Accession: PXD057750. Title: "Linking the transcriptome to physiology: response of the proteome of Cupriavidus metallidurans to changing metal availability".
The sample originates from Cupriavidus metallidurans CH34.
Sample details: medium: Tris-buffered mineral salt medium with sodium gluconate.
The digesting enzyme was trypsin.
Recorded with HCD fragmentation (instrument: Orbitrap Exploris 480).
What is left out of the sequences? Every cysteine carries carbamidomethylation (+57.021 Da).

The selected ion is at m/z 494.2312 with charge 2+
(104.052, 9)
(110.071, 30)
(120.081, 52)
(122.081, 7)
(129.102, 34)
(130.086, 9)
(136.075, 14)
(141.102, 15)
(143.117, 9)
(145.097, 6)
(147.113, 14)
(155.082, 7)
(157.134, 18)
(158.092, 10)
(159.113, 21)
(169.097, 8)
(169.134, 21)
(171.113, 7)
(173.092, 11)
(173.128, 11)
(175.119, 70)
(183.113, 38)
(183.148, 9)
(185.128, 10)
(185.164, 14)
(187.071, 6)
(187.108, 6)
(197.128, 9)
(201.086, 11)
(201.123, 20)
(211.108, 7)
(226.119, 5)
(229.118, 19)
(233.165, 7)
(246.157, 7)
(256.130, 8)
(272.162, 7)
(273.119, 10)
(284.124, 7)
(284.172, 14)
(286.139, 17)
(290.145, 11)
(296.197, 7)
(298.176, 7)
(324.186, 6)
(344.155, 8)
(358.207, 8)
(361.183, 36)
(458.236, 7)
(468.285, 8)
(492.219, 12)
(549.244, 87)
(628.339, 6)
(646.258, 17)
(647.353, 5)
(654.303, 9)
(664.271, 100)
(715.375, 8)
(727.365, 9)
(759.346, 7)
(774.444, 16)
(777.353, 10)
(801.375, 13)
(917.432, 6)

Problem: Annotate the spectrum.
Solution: 175.12 [y1 +R] | 290.15 [y2 +D] | 361.18 [y3 +A] | 492.22 [y4 +M] | 549.24 [y5 +G] | 664.27 [y6 +D] | 777.35 [y7 +I] | 211.11 [b2 +(pyro)-QV] | 158.09 [y1-NH3] | 273.12 [y2-NH3] | 344.16 [y3-NH3] | 646.26 [y6-H2O] | 759.35 [y7-H2O] | 183.11 [a2] | 296.20 [a3] | 187.07 [int. AD] | 201.12 [int. ID-CO] | 229.12 [int. ID] | 286.14 [int. IDG] | 104.05 [imm. M]

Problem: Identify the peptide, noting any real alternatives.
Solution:
1) (pyro)-QVIDGMADR (confidence 99%)

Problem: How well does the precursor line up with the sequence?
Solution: Expected m/z 494.2318; deviation -1.3 ppm.

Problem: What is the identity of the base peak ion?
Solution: The peak at m/z 664.271 is assigned to y6, which represents the last 6 residues (DGMADR), charge 1+.

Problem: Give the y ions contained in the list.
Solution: y1, y2, y3, y4, y5, y6 and y7.